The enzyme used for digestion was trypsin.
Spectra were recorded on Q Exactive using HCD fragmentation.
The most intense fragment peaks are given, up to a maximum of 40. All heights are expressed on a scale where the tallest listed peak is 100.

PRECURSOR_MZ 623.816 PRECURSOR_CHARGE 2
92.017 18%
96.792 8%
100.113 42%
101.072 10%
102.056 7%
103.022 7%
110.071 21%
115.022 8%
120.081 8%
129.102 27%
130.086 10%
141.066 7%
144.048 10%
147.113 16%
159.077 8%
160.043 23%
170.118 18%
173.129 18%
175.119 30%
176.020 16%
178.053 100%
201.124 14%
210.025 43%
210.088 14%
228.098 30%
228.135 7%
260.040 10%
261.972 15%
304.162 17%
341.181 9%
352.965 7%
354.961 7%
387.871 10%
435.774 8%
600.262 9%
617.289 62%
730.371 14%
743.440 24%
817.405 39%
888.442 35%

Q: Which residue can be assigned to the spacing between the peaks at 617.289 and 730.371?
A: The spacing comes out at 113.082. That corresponds to leucine or isoleucine (L/I), residue mass 113.084.

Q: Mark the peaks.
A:
mz,ion
175.119,y1 +R
304.162,y2 +E
617.289,y5 +PSE
730.371,y6 +L
817.405,y7 +S
888.442,y8 +A
159.077,b2 +GT
600.262,y5-NH3
141.066,b2-H2O
228.098,b3-H2O
341.181,b4-H2O
102.056,immonium E

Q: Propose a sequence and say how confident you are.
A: GTSLASLPSEER
P(correct): 99%

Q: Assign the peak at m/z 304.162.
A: That's y2 at m/z 304.162, in other words the last 2 residues (ER), charge 1+.

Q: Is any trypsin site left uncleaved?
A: No site was missed.

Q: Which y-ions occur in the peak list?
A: y1, y2, y5, y6, y7 and y8.